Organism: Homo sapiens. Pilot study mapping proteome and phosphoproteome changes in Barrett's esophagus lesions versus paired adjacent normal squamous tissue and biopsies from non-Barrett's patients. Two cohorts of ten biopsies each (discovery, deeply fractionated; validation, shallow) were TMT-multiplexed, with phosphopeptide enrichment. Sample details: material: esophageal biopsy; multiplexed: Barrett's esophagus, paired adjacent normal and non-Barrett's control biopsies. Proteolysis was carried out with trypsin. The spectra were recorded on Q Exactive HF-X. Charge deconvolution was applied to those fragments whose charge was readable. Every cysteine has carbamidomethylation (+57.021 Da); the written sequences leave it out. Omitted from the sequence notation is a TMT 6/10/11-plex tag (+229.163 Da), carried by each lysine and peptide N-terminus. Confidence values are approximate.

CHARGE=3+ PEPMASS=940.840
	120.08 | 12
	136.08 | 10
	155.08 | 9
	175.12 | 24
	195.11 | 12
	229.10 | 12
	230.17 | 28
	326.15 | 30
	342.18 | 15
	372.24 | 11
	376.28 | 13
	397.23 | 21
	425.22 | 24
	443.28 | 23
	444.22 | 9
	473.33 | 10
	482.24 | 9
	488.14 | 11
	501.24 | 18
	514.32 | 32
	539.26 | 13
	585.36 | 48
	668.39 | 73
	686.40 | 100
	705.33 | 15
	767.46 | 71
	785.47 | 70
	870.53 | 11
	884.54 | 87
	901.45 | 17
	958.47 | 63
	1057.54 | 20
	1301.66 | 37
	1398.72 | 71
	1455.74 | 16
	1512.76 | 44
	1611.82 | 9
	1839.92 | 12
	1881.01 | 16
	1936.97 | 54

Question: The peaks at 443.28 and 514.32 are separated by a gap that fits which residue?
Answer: gap=71.04; residue=alanine (A); residue mass=71.04

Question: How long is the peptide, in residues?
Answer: Its length is 28 residues.

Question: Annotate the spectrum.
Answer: 175.12 = y1 +R, 444.22 = y4 +PGD, 501.24 = y5 +G, 705.33 = y7 +GF, 901.45 = y9 +PV, 958.47 = y10 +G, 1057.54 = y11 +V, 1301.66 = y13 +PF, 1398.72 = y14 +P, 1455.74 = y15 +G, 1512.76 = y16 +G, 1611.82 = y17 +V, 1839.92 = y19 +PM, 1936.97 = y20 +P, 372.24 = b2 +AA, 443.28 = b3 +A, 514.32 = b4 +A, 585.36 = b5 +A, 686.40 = b6 +T, 785.47 = b7 +V, 884.54 = b8 +V, 668.39 = b6-H2O, 767.46 = b7-H2O, 155.08 = GP internal, 195.11 = PP internal, 229.10 = PM internal, 326.15 = PPM internal, 342.18 = PPF internal, 425.22 = VPPM internal, 482.24 = PPMVG internal, 539.26 = PPMVGG internal, 120.08 = imm(F), 230.17 = intact tag

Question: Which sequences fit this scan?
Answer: AAAAATVVPPMVGGPPFVGPVGFGPGDR 0.99

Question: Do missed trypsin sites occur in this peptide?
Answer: Missed sites: 0.